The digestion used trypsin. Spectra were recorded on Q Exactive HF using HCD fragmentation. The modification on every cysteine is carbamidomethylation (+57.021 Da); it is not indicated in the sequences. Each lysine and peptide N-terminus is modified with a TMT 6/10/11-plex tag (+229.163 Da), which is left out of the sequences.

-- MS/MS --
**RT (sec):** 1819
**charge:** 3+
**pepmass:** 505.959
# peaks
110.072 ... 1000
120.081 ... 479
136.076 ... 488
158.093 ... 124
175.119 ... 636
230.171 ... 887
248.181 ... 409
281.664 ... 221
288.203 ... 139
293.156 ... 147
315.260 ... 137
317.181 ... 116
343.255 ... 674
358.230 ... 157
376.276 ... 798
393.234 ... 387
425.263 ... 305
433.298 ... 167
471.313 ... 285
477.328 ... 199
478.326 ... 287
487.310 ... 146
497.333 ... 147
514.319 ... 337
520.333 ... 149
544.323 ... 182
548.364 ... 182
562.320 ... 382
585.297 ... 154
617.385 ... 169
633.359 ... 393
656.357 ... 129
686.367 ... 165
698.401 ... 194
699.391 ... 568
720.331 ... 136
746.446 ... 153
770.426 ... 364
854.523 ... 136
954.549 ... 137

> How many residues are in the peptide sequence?
The peptide has 12 residues.

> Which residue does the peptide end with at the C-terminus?
R, that is, arginine.

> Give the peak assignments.
Imm-H: 110.072
y1-17: 158.093
y1: 175.119
cleaved tag: 230.171
y4^2: 281.664
y2: 288.203
y5^2: 317.181
y3: 425.263
b3: 497.333
y4: 562.320
y5: 633.359
b5: 699.391
y6: 746.446
b6: 770.426
b8: 954.549

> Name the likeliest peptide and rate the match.
GPISDALAHHLR, probability 99%

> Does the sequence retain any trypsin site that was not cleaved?
No missed sites.

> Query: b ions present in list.
b3, b5, b6 and b8.

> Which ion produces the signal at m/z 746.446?
Ion: y6. m/z: 746.446. Corresponds to the last 6 residues (LAHHLR), charge 1+.

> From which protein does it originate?
Activity-dependent neuroprotector homeobox protein (Adnp, Q9JKL8), residues 633 to 644.